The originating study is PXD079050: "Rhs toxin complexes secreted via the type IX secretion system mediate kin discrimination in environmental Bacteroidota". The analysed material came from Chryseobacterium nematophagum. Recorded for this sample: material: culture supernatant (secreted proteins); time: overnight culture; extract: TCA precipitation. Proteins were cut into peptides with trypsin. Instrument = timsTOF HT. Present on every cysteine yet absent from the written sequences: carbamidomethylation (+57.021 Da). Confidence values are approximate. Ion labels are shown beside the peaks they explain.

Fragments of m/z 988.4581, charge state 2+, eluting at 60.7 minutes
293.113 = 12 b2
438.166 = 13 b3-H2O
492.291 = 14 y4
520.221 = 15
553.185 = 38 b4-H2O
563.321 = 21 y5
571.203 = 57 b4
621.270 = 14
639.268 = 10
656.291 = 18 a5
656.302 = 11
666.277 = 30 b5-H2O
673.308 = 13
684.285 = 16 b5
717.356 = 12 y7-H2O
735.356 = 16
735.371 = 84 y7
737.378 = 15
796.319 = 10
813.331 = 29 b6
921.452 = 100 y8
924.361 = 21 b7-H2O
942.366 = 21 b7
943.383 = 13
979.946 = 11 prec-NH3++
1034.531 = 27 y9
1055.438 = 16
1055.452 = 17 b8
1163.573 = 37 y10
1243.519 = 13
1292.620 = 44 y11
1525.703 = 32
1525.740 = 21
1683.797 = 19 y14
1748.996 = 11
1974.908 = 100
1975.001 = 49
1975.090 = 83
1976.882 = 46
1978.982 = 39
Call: EYYDIEELWGDAMITK
Confidence in the match: high
Modifications: none
Elemental formula: C90H130N18O30S
Precursor error: +4.8 ppm
Intensity explained: 55%
Protein: Ribosomal silencing factor RsfS (rsfS, A0A3M7LFU5)
Protein positions: 102-117
Taxon: Chryseobacterium nematophagum
Precursor neutral mass: 1974.902 Da